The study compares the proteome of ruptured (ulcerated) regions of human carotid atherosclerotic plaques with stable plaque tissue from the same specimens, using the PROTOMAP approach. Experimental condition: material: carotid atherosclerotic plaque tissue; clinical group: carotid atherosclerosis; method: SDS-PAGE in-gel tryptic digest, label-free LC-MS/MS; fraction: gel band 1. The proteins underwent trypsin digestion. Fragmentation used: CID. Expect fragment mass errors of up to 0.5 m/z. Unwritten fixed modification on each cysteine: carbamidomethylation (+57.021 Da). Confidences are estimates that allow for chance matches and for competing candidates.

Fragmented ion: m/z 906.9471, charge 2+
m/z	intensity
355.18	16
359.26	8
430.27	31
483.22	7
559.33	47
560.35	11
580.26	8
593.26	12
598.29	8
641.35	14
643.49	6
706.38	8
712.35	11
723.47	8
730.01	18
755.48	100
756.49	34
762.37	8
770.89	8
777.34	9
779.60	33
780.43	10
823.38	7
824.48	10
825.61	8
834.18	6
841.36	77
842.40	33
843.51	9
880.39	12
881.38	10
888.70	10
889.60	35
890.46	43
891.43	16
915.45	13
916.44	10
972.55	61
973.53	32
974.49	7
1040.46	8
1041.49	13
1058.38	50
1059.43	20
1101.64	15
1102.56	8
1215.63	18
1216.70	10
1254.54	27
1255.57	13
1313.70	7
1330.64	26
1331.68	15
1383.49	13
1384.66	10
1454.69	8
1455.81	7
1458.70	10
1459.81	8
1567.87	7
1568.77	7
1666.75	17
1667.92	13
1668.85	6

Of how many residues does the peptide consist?
16 amino acid residues.

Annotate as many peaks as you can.
y3 (359.26); y4 (430.27); y5 (559.33); y7 (755.48); y8 (915.45); y9 (972.55); y10 (1101.64); y11 (1215.63); y12 (1330.64); y13 (1458.70); y13++ (730.01); y14++ (779.60); b3 (355.18); b4 (483.22); b5 (598.29); b6 (712.35); b7 (841.36); b9 (1058.38); b11 (1254.54); b12 (1383.49); b13 (1454.69); b14 (1567.87); b15 (1666.75); y6-NH3 (641.35); y12-NH3 (1313.70); b5-H2O (580.26); b7-H2O (823.38); b7-NH3 (824.48); b8-H2O (880.39); b9-H2O (1040.46); y5 isotope (560.35); y7 isotope (756.49); b7 isotope (842.40); y9 isotope (973.53); b9 isotope (1059.43); y10 isotope (1102.56); y11 isotope (1216.70); b11 isotope (1255.57); y12 isotope (1331.68); b12 isotope (1384.66); b13 isotope (1455.81); y13 isotope (1459.81); b14 isotope (1568.77); b15 isotope (1667.92)

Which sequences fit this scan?
(fo)-VQVQDNEGCPVEALVK
Match confidence: 90%
Close rivals: none

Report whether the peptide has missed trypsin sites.
Zero.

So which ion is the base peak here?
At m/z 755.48 the ion is y7, which denotes the last 7 residues (PVEALVK), charge 1+.

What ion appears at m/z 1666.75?
The peak at m/z 1666.75 is the ion b15, which here means the first 15 residues (VQVQDNEGCPVEALV), charge 1+.

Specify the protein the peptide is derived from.
Filamin-A (FLNA, P21333), residues 709 to 724.